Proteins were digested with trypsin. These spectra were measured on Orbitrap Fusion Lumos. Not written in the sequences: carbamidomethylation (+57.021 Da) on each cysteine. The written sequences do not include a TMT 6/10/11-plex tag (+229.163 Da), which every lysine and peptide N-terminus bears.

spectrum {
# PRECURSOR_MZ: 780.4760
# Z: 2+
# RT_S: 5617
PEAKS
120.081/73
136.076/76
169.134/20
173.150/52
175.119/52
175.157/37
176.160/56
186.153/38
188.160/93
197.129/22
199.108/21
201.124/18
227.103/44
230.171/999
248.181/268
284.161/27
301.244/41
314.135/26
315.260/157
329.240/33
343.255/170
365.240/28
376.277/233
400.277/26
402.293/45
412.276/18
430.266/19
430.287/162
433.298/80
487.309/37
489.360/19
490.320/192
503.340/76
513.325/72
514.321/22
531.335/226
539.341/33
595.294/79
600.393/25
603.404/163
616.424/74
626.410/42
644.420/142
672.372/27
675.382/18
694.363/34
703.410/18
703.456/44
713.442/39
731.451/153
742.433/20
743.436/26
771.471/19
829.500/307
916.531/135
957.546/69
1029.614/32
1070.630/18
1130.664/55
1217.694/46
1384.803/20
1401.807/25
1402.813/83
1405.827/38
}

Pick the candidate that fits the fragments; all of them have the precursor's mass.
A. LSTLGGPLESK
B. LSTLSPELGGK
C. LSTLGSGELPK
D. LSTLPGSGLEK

Answer: B
Compare the matched b and y ions: 10 for A, 16 for B, 10 for C and 9 for D.

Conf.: very high, 99%
Annotated peaks: 376.277 (y1) | 433.298 (y2) | 490.320 (y3) | 603.404 (y4) | 829.500 (y6) | 916.531 (y7) | 1029.614 (y8) | 1130.664 (y9) | 1217.694 (y10) | 343.255 (b1) | 430.287 (b2) | 531.335 (b3) | 644.420 (b4) | 731.451 (b5) | 957.546 (b7) | 1070.630 (b8) | 412.276 (b2-H2O) | 513.325 (b3-H2O) | 626.410 (b4-H2O) | 713.442 (b5-H2O) | 315.260 (a1) | 402.293 (a2) | 503.340 (a3) | 616.424 (a4) | 703.456 (a5) | 771.471 (p-H2O++) | 199.108 (internal-PE-CO) | 201.124 (internal-LS) | 227.103 (internal-PE) | 314.135 (internal-SPE) | 230.171 (cleaved tag)